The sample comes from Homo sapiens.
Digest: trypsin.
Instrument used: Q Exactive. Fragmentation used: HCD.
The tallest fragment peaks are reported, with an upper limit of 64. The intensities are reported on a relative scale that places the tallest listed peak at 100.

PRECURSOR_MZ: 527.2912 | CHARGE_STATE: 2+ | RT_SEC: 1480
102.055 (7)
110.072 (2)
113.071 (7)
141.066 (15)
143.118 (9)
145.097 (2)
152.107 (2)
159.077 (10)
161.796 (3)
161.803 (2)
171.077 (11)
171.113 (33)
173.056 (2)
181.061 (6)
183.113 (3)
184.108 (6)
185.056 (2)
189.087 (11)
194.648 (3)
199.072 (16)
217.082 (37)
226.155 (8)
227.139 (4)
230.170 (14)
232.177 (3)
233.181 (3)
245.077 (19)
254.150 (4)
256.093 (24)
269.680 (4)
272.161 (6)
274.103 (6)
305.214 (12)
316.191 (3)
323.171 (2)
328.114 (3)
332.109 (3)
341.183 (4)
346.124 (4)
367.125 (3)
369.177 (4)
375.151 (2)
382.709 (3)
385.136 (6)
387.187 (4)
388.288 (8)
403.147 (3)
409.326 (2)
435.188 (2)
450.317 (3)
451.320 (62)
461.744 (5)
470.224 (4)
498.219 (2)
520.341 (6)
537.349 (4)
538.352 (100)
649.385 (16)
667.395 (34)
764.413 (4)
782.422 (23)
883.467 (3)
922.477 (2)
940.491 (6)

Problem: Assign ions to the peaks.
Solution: 102.055 -> imm(E) | 141.066 -> int(GT-H2O) | 143.118 -> a2 | 159.077 -> int(GT) | 171.113 -> b2 | 189.087 -> int(TD-CO) | 199.072 -> int(TD-H2O) | 217.082 -> int(TD) | 245.077 -> int(DE) | 254.150 -> b3-H2O | 256.093 -> int(GTD-H2O) | 272.161 -> b3 | 274.103 -> int(GTD) | 305.214 -> intact tag | 328.114 -> int(TDE-H2O) | 332.109 -> int(DES) | 346.124 -> int(TDE) | 369.177 -> b4-H2O | 382.709 -> y4-H2O++ | 387.187 -> b4 | 403.147 -> int(GTDE) | 451.320 -> y1 | 461.744 -> y6-H2O++ | 498.219 -> b5-H2O | 520.341 -> y2-H2O | 538.352 -> y2 | 649.385 -> y3-H2O | 667.395 -> y3 | 764.413 -> y4-H2O | 782.422 -> y4 | 883.467 -> y5 | 922.477 -> y6-H2O | 940.491 -> y6

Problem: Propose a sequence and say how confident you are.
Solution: LGTDESK(tmtpro), very high, 99%